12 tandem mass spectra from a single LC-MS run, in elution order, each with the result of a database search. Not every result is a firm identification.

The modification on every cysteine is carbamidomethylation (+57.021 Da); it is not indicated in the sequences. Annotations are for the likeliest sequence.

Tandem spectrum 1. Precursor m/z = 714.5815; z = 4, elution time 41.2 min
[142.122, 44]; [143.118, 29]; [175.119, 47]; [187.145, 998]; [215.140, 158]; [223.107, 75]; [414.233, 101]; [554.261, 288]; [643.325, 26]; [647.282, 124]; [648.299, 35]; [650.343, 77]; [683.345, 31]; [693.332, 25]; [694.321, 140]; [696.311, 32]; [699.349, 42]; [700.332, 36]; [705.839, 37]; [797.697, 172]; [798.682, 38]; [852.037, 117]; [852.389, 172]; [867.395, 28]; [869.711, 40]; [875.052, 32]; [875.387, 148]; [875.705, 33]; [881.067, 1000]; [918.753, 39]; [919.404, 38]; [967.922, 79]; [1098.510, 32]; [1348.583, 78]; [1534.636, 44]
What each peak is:
881.067,y22+++
187.145,a2+
554.261,y8++
797.697,y20+++
215.140,b2+
647.282,y10++
852.037,y21+++
967.922,y16++
175.119,y1+
918.753,y23+++
919.404,y15++
643.325,y5-NH3+
First choice: TISYGNERPVAVCDADTCWSQNRR
P(correct): 90%
Other candidates: n/a
Mods: only the fixed ones | Bond coverage: 9 of 23 | Source protein: Peptidoglycan-associated lipoprotein (pal, P0A3S9)

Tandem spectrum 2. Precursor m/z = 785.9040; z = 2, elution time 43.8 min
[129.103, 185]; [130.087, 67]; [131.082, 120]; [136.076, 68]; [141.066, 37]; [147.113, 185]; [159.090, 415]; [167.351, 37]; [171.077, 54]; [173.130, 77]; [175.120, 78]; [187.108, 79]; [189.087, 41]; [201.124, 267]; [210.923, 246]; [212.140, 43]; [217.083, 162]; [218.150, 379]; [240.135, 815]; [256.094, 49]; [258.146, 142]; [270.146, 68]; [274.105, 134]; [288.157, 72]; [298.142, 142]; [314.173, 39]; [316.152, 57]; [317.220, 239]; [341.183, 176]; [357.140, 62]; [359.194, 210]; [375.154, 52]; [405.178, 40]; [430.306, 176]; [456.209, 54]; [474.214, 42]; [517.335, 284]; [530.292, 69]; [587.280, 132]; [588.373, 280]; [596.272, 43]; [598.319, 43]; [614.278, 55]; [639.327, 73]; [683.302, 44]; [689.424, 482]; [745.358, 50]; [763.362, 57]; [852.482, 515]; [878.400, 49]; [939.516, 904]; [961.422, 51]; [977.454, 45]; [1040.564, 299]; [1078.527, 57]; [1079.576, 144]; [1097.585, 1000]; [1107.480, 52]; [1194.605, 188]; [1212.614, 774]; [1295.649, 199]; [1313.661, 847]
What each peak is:
1097.585,y11+
939.516,y9+
1313.661,y13+
240.135,b3-H2O+
1212.614,y12+
852.482,y8+
689.424,y7+
218.150,y2+
1040.564,y10+
517.335,y5+
588.373,y6+
201.124,y2-NH3+
317.220,y3+
359.194,b4+
1295.649,y13-H2O+
1194.605,y12-H2O+
129.103,y1-H2O+
147.113,y1+
430.306,y4+
341.183,b4-H2O+
217.083,internal TD
1079.576,y11-H2O+
298.142,internal VTD-H2O
258.146,b3+
274.105,internal TDG
131.082,a2+
187.108,internal SV
288.157,internal SVT
270.146,internal SVT-H2O
136.076,immonium Y
130.087,y1-NH3+
316.152,internal VTD
614.278,b7-H2O+
456.209,b5-H2O+
171.077,internal TS-H2O
375.154,internal TDGT
256.094,internal TDG-H2O
474.214,b5+
189.087,internal TS
141.066,b2-H2O+
First choice: ASVTDGTSYTASLVAK
P(correct): 99%
Other candidates: n/a
Mods: none | Bond coverage: 13 of 15 | Source protein: Phosphoribosyl-ATP pyrophosphatase (hisE, Q57AH2)

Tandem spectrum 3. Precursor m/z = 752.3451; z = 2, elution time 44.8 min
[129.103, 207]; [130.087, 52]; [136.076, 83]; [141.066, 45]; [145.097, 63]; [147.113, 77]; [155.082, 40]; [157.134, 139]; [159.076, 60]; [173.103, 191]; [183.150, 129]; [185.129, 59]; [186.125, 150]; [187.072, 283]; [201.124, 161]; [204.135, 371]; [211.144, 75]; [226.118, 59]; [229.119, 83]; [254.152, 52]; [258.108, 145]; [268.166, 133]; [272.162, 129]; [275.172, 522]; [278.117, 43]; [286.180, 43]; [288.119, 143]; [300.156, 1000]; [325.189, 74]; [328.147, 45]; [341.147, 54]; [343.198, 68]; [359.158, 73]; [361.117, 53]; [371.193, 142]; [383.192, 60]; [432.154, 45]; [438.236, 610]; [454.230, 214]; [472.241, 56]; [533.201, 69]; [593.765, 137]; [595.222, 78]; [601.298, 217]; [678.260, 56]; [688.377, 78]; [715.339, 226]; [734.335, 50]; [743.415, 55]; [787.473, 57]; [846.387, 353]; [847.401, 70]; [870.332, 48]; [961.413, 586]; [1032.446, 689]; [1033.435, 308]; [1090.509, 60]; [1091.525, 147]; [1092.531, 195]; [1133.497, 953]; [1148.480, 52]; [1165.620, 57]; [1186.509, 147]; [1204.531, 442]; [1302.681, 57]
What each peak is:
300.156,b3+
1133.497,y10+
1032.446,y9+
438.236,y4+
961.413,y8+
275.172,y3+
1204.531,y11+
204.135,y2+
846.387,y7+
187.072,b2+
715.339,y6+
601.298,y5+
454.230,b5-H2O+
129.103,y1-H2O+
201.124,internal DL-CO
186.125,y2-H2O+
1186.509,y11-H2O+
288.119,internal TAD
371.193,b4+
157.134,internal LA-CO
593.765,y11-H2O++
272.162,a3+
229.119,internal DL
136.076,immonium Y
147.113,y1+
359.158,internal ATAD
343.198,a4+
159.076,a2+
185.129,internal LA
472.241,b5+
361.117,internal DMN
130.087,y1-NH3+
432.154,internal ADMN
First choice: ADLATADMNYYAGK
P(correct): 99%
Other candidates: n/a
Mods: none | Bond coverage: 12 of 13 | Source protein: Peptidase M48 domain-containing protein (BruAb1_0921, Q57DJ9)

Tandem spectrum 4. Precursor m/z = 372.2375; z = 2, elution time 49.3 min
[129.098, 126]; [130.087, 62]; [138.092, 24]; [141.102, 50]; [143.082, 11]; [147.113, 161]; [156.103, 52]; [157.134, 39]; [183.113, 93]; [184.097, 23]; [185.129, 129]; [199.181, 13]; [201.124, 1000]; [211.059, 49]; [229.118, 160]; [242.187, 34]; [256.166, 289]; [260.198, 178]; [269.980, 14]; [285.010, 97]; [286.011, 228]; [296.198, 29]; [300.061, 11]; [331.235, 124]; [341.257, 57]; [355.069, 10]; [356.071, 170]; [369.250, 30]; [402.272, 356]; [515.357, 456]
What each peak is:
201.124,a2+
515.357,y5+
402.272,y4+
256.166,internal IAA
260.198,y2+
147.113,y1+
229.118,b2+
185.129,internal IA
331.235,y3+
130.087,y1-NH3+
157.134,internal IA-CO
242.187,y2-H2O+
369.250,internal LIAA
143.082,internal AA
First choice: DLIAALK
P(correct): 70%
Other candidates: DIIAALK, probability 25%

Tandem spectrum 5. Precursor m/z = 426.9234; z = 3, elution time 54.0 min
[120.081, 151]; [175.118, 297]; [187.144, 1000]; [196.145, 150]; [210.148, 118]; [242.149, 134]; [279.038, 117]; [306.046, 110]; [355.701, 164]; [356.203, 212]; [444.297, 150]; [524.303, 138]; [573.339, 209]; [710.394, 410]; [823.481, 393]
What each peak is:
187.144,a2+
710.394,y6+
823.481,y7+
175.118,y1+
573.339,y5+
355.701,y6++
444.297,y4+
524.303,y9-NH3++
242.149,internal LQ
First choice: TLQLLHEVGIR
P(correct): 99%
Other candidates: n/a
Mods: none | Bond coverage: 5 of 10 | Source protein: ABC transporter, ATP-binding protein (BruAb1_0006, Q57G05)

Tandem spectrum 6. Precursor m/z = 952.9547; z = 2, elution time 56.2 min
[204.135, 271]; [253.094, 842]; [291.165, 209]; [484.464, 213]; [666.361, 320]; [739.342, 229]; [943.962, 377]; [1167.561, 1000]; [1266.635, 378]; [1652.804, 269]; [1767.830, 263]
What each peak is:
1167.561,y10+
253.094,b2+
1266.635,y11+
943.962,prec-H2O++
666.361,y5+
1652.804,y15+
1767.830,y16+
First choice: HDGSELVSELGDYTINR
P(correct): 90%
Other candidates: n/a
Mods: none | Bond coverage: 5 of 16 | Source protein: Ubiquinone biosynthesis protein UbiU (ubiU, Q577A6)

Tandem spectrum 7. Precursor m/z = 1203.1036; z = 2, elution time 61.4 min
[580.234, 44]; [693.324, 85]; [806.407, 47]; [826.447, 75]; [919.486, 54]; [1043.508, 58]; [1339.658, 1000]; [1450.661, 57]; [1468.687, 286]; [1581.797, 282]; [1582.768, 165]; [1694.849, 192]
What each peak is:
1339.658,y13+
1468.687,y14+
1581.797,y15+
1694.849,y16+
693.324,b6-H2O+
826.447,y8+
1043.508,y10+
1450.661,y14-H2O+
919.486,b8-H2O+
806.407,b7-H2O+
580.234,b5-H2O+
First choice: FGYETIILEPQAGCPAAQVANR
P(correct): 90%
Other candidates: n/a
Mods: only the fixed ones | Bond coverage: 6 of 21 | Source protein: N5-carboxyaminoimidazole ribonucleotide synthase (purK, Q57BD6)

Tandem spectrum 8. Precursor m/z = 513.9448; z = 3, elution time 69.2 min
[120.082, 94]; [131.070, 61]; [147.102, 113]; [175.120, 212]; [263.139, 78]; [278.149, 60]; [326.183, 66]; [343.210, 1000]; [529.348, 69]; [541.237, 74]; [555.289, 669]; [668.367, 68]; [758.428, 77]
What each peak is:
343.210,y3+
555.289,y5+
175.120,y1+
326.183,y3-NH3+
278.149,y5++
First choice: WEGSVISLLPDPAR
P(correct): 90%
Other candidates: n/a
Mods: none | Bond coverage: 3 of 13 | Source protein: Proline iminopeptidase (pip, Q57F44)

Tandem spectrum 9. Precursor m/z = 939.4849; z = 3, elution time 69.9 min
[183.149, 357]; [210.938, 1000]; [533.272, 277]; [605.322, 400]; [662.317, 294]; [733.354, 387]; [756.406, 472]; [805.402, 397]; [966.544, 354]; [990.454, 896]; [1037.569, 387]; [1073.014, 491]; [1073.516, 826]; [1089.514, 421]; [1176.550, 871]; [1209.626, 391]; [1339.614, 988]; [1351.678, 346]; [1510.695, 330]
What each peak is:
1339.614,y11+
990.454,y8+
1176.550,y10+
756.406,b7+
1089.514,y9+
733.354,y6+
1037.569,b10+
966.544,b9+
662.317,y5+
533.272,y4+
First choice: LLHTYGAPIANGVAVYSVEQAEEWAK
P(correct): 90%
Other candidates: n/a
Mods: none | Bond coverage: 10 of 25 | Source protein: Succinate--CoA ligase [ADP-forming] subunit beta (sucC, Q57AX2)

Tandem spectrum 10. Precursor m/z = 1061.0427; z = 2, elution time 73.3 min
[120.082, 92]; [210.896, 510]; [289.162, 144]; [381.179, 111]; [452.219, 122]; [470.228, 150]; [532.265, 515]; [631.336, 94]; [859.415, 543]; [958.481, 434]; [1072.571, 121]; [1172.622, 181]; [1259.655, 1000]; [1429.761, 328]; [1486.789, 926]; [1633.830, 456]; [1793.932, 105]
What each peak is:
1259.655,y12+
1486.789,y15+
859.415,y8+
532.265,y5+
1633.830,y16+
958.481,y9+
1429.761,y14+
1172.622,y11+
470.228,b5-H2O+
289.162,y3+
631.336,y6+
120.082,immonium F
First choice: ETVSAFGGISTLVNNVGWGGR
P(correct): 99%
Other candidates: n/a
Mods: none | Bond coverage: 10 of 20 | Source protein: Hypothetical 7-alpha-hydroxysteroid dehydrogenase (BruAb1_1605, Q57BQ6)

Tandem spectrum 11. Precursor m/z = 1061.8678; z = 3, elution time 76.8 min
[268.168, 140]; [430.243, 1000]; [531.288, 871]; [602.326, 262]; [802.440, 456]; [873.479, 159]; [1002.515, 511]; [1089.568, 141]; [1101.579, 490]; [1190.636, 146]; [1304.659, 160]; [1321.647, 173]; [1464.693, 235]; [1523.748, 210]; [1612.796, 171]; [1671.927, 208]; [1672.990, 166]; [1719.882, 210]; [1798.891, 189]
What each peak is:
430.243,y4+
531.288,y5+
1002.515,y10+
1101.579,y11+
802.440,y8+
602.326,y6+
1464.693,b16+
1523.748,y15+
1719.882,y17+
1304.659,y13-NH3+
873.479,y9+
268.168,internal PVA
First choice: QIGTVTSGGFGPSAGFPVAMGYVEASLATPGTR
P(correct): 90%
Other candidates: n/a
Mods: none | Bond coverage: 9 of 32 | Source protein: aminomethyltransferase (gcvT, Q578L1)

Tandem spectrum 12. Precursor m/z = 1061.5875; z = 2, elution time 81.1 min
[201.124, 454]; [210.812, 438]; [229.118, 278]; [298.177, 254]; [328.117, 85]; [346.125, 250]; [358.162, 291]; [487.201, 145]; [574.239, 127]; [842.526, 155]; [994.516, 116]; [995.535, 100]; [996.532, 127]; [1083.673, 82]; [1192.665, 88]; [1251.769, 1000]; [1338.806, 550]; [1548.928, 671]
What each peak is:
1251.769,y12+
1548.928,y15+
1338.806,y13+
201.124,a2+
358.162,b3+
229.118,b2+
298.177,internal SPI
346.125,internal EES
842.526,y8+
487.201,b4+
574.239,b5+
1083.673,y10+
First choice: DIEESPISPAQLGAIIDLIK
P(correct): 90%
Other candidates: n/a
Mods: none | Bond coverage: 8 of 19 | Source protein: Aspartyl/glutamyl-tRNA(Asn/Gln) amidotransferase subunit B (gatB, Q57DK8)

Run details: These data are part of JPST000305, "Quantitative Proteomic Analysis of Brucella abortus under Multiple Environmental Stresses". The biological material was derived from Brucella abortus. Digestion protease: trypsin. The mass spectrometer used for acquisition was Q Exactive.